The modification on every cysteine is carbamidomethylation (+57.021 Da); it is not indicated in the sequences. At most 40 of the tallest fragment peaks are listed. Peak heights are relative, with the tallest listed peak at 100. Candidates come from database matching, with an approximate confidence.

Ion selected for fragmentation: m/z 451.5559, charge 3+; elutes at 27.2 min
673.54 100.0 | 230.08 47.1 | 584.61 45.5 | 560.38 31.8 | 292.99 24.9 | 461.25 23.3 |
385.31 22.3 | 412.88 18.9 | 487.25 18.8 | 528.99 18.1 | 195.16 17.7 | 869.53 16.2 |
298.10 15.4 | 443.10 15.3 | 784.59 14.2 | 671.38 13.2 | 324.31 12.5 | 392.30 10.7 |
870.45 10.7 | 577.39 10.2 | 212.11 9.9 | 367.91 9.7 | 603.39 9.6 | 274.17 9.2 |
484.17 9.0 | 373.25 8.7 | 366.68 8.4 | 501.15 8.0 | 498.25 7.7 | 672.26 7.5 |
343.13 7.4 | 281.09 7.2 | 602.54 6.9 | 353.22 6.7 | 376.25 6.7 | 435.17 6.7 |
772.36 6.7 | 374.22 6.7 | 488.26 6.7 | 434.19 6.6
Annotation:
m/z 274.17: y2+ +VR
m/z 373.25: y3+ +V
m/z 487.25: y4+ +N
m/z 292.99: y5++ +P
m/z 671.38: y6+ +S
m/z 772.36: y7+ +T
m/z 869.53: y8+ +P
m/z 435.17: y8++
m/z 484.17: b3+ +WCH
m/z 385.31: b6++ +PTS
m/z 376.25: b6-H2O++
m/z 488.26: y4+ isotope
m/z 672.26: y6+ isotope
m/z 870.45: y8+ isotope
Top candidate: WCHPTSPNVVR [high, 99%]
Chemical formula: C59H89N19O16S
Calculated monoisotopic mass: 1351.6455 Da
Matched intensity: 26%
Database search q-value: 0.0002
Source protein: Translation initiation factor eIF2B subunit epsilon (Eif2b5, Q8CHW4)
Species: Mus musculus
Measured neutral mass: 1351.646 Da

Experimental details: Taxonomy: Mus musculus. The sample: material: oncogene-expressing (E1A, HRas G12V) mouse embryonic fibroblasts; genotype: control shRNA (Renilla); medium: DMEM with 10% FBS. Protease used: trypsin. Acquisition details: instrument Orbitrap Eclipse, fragmentation HCD. Fragment m/z values are accurate only to about 0.5.